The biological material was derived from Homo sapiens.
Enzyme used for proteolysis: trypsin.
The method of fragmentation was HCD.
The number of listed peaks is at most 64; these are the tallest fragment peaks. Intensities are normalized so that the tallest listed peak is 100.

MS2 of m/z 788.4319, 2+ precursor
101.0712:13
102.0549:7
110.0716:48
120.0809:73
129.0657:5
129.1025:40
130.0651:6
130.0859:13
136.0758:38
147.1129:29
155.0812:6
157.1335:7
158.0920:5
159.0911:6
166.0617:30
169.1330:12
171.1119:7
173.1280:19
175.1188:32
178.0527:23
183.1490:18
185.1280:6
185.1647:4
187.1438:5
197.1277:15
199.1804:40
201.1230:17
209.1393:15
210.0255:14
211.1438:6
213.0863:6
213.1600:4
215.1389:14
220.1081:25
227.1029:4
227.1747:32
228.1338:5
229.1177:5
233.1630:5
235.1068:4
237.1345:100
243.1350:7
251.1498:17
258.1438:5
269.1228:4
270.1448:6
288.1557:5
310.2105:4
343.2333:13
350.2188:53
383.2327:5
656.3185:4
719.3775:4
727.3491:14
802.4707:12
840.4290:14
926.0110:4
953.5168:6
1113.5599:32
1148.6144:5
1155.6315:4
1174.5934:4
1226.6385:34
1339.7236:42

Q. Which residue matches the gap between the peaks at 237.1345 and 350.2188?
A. Gap: 113.0843 | Match: leucine or isoleucine (L/I) | Residue mass: 113.0841

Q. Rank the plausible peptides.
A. VHLLC[Carbamidomethyl]LLANGFYR - 0.90

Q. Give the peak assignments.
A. 110.07: immonium H, 120.08: immonium F, 136.08: immonium Y, 157.13: int(LA-CO), 158.09: y1-NH3, 175.12: y1, 185.13: int(LA), 199.18: int(LL-CO), 209.14: a2, 227.17: int(LL), 237.13: b2, 251.15: int(HL), 350.22: b3, 656.32: y5, 727.35: y6, 840.43: y7, 953.52: y8, 1113.56: y9, 1226.64: y10, 1339.72: y11

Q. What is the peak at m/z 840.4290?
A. m/z 840.4290 is identified as y7, representing the last 7 residues (LANGFYR), charge 1+.

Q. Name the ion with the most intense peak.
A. Assignment for m/z 237.1345: b2, i.e. the first 2 residues (VH), charge 1+.